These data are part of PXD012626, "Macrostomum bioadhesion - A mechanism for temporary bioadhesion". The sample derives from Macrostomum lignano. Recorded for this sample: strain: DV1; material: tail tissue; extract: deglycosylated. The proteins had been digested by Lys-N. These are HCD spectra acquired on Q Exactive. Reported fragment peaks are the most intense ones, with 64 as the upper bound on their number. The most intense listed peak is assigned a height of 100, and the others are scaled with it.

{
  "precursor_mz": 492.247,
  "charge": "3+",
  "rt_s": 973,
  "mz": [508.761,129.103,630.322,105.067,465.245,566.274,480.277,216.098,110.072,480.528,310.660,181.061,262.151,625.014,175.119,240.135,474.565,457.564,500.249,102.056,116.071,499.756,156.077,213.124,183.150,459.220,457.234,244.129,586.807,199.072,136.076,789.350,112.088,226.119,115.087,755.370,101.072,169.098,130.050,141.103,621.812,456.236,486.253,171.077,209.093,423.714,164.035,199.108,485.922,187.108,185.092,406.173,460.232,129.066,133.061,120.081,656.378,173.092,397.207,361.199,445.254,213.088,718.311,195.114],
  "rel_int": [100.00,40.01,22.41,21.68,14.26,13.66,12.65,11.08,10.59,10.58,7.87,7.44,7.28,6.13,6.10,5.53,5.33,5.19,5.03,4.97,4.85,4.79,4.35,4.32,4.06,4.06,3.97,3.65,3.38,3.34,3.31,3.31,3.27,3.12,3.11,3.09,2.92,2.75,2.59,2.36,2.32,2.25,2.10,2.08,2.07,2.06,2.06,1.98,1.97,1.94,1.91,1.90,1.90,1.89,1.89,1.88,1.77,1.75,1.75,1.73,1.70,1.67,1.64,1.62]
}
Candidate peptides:
- SQKDPLADRSDRS: 0.99
Modifications: none; Cleavages seen: 6 of 12; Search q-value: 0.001; Specificity: one end was not made by the enzyme
What each peak is: 262.151 y(2) +RS; 310.660 y(5)++ +RSD; 460.232 y(8)++ +LAD; 508.761 y(9)++ +P; 566.274 y(10)++ +D; 630.322 y(11)++ +K; 216.098 b(2) +SQ; 459.220 b(4) +KD; 718.311 y(6)-NH3; 789.350 y(7)-NH3; 499.756 y(9)-H2O++; 500.249 y(9)-NH3++; 621.812 y(11)-NH3++; 199.072 b(2)-NH3; 185.092 DP-CO internal; 213.088 DP internal; 244.129 KD internal; 397.207 DPLA internal; 101.072 Q immonium; 112.088 R-NH3 immonium